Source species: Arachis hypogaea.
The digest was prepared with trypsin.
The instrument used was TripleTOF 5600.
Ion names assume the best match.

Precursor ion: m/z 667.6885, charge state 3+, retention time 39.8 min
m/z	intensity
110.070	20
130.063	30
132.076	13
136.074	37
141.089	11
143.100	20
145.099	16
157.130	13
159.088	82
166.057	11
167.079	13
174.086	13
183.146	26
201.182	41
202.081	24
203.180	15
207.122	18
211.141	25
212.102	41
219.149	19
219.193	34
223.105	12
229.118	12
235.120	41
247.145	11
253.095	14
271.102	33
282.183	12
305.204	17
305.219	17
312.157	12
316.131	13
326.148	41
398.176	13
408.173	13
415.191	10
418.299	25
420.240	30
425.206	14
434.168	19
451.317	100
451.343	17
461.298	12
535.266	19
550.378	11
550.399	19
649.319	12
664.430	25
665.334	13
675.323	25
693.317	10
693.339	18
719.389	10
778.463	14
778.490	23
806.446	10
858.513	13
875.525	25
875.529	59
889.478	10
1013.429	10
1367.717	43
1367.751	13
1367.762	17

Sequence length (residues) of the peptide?
It has 14 residues.

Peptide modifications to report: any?
Yes, the peptide is modified: an iTRAQ 8-plex tag on K14.

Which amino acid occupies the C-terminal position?
Lysine, written K.

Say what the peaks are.
451.32 [y(1)]; 550.38 [y(2)]; 664.43 [y(3)]; 778.46 [y(4)]; 875.53 [y(5)]; 202.08 [b(2)]; 1013.43 [b(8)]; 858.51 [y(5)-NH3]; 271.10 [b(3)-H2O]; 434.17 [b(4)-H2O]; 174.09 [a(2)]; 415.19 [internal-VEW]; 136.07 [imm. Y]; 159.09 [imm. W]

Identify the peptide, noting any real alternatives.
NSSYFVEWIPNNVK[iTRAQ8plex]
Match confidence: 0.99
Alternatives: nothing close